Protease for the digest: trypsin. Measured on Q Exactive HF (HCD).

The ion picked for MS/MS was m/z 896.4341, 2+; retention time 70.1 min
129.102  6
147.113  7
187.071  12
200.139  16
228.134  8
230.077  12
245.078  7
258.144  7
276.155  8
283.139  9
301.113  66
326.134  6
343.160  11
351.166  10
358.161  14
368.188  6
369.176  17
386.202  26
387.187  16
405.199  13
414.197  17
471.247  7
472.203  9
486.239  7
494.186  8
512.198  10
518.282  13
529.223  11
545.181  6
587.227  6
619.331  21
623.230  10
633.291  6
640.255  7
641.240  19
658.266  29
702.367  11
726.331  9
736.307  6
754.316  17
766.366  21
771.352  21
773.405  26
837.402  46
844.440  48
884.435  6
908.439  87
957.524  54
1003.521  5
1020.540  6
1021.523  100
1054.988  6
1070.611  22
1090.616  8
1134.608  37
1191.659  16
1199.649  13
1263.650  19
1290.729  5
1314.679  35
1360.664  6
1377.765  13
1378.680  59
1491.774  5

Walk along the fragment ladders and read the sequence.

Precursor: m/z 896.4341; charge: 2+; neutral mass: 1790.854 Da.

In the y series, reading runs from the C-terminus and begins at water plus a proton (19.018):
y1 147.113: +128.095 = K
y2 276.155: +129.042 = E
y3 405.199: +129.044 = E
y4 518.282: +113.083 = L/I
y5 619.331: +101.049 = T
y6 766.366: +147.035 = M(+15.99)
y7 837.402: +71.036 = A
y8 908.439: +71.037 = A
y9 1021.523: +113.084 = L/I
y10 1134.608: +113.085 = L/I
y11 1263.650: +129.042 = E
y12 1378.680: +115.030 = D
y13 1491.774: +113.094 = L/I
What remains between the final y ion and the whole peptide (MH+)? 300.09 = unidentified residues

b ions, from the N-terminus, starting at a proton (1.007):
b(n) 187.071: +186.064 = a gap consistent with W, or A + D, or E + G
b(n) 301.113: +114.042 = N
b(n) 414.197: +113.084 = L/I
b(n) 529.223: +115.026 = D
b(n) 658.266: +129.043 = E
b(n) 771.352: +113.086 = L/I
b(n) 884.435: +113.083 = L/I

These steps get as far as [186.064]NLDELLAAM[Oxidation]TLEEK, leaving the gaps open. L = Leu or Ile.

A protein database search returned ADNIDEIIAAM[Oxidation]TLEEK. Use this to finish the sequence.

Gap 186.064 -> AD (186.064)
The whole peptide comes to 1790.861 Da, against 1790.854 measured.

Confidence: 0.99
Peak assignments:
y1-H2O 129.10
y1 147.11
b2 187.07
int NI-CO 200.14
int NI 228.13
int DN 230.08
int DE 245.08
y2-H2O 258.14
y2 276.16
b3 301.11
int DNI 343.16
int IDE 358.16
a4 386.20
y3-H2O 387.19
y3 405.20
b4 414.20
int IDEI 471.25
int NIDE 472.20
b5-NH3 512.20
y4 518.28
b5 529.22
y5 619.33
b6-H2O 640.26
b6-NH3 641.24
b6 658.27
y6-CH4SO 702.37
y6 766.37
b7 771.35
y7-CH4SO 773.41
y7 837.40
y8-CH4SO 844.44
b8 884.44
y8 908.44
y9-CH4SO 957.52
y9-H2O 1003.52
y9 1021.52
y10-CH4SO 1070.61
y10 1134.61
y11-CH4SO 1199.65
y11 1263.65
y12-CH4SO 1314.68
y12-H2O 1360.66
y12 1378.68
y13 1491.77